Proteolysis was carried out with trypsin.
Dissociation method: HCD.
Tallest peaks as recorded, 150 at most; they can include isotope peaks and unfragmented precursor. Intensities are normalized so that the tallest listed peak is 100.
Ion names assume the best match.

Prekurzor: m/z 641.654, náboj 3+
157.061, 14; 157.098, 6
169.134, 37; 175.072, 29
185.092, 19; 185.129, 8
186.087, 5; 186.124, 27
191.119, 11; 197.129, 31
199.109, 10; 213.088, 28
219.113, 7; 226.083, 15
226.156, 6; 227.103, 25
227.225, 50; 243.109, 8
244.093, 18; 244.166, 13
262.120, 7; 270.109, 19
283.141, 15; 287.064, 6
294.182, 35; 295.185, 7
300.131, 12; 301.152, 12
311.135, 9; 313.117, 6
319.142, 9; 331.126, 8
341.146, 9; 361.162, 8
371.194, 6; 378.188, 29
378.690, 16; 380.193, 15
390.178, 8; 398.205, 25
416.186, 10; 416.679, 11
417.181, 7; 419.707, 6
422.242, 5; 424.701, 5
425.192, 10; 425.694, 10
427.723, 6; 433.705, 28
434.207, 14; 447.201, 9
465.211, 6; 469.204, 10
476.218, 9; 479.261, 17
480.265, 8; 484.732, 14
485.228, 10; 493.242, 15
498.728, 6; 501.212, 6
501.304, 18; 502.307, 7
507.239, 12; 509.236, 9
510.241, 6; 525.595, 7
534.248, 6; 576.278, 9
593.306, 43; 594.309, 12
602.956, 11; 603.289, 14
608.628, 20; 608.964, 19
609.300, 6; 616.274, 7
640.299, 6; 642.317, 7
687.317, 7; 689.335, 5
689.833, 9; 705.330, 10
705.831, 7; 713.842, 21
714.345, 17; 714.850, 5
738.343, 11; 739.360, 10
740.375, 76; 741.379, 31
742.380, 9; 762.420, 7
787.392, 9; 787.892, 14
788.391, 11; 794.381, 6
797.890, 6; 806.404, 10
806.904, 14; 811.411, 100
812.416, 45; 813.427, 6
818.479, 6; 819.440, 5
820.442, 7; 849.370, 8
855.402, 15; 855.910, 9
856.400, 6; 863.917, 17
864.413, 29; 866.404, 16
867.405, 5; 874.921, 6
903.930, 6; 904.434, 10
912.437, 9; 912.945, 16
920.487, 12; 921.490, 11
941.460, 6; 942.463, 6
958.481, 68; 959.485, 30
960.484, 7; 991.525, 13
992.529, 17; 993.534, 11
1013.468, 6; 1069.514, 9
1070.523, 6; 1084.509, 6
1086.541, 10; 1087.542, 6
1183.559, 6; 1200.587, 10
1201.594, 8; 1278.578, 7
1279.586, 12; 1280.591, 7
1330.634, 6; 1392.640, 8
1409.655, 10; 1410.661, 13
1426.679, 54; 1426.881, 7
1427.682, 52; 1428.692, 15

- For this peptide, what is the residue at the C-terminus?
  K (lysine).

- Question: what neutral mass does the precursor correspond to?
  Multiplying (m/z − 1.00728) by 3 gives a neutral mass of 1921.940 Da.

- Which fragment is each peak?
  294.182 -> y2+ +FK, 422.242 -> y3+ +Q, 479.261 -> y4+ +G, 593.306 -> y5+ +N, 740.375 -> y6+ +F, 811.411 -> y7+ +A, 958.481 -> y8+ +F, 1086.541 -> y9+ +Q, 1200.587 -> y10+ +N, 1426.679 -> y12+ +PE, 713.842 -> y12++, 806.404 -> y14++ +GK, 863.917 -> y15++ +D, 912.437 -> y16++ +P, 608.628 -> y16+++, 197.129 -> b2+ +VP, 1330.634 -> b12+, 576.278 -> y5-NH3+, 794.381 -> y7-NH3+, 941.460 -> y8-NH3+, 1069.514 -> y9-NH3+, 1409.655 -> y12-NH3+, 705.330 -> y12-NH3++, 797.890 -> y14-NH3++, 855.402 -> y15-NH3++, 903.930 -> y16-NH3++, 169.134 -> a2+, 270.109 -> int. PDG, 300.131 -> int. NGQ, 301.152 -> int. DGK, 319.142 -> int. FNG, 341.146 -> int. PEN, 390.178 -> int. NQF, 398.205 -> int. PDGK, 447.201 -> int. FNGQ, 469.204 -> int. PENQ, 616.274 -> int. PENQF, 295.185 -> y2+ M+1, 480.265 -> y4+ M+1, 594.309 -> y5+ M+1, 608.964 -> y16+++ M+1, 609.300 -> y16+++ M+2, 705.831 -> y12-NH3++ M+1, 714.345 -> y12++ M+1, 714.850 -> y12++ M+2, 741.379 -> y6+ M+1, 742.380 -> y6+ M+2, 806.904 -> y14++ M+1, 812.416 -> y7+ M+1, 855.910 -> y15-NH3++ M+1, 864.413 -> y15++ M+1, 904.434 -> y16-NH3++ M+1, 912.945 -> y16++ M+1, 942.463 -> y8-NH3+ M+1, 959.485 -> y8+ M+1, 960.484 -> y8+ M+2, 1070.523 -> y9-NH3+ M+1, 1087.542 -> y9+ M+1, 1201.594 -> y10+ M+1, 1410.661 -> y12-NH3+ M+1, 1427.682 -> y12+ M+1, 1428.692 -> y12+ M+2

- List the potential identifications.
  VPDGKPENQFAFNGQFK [99%]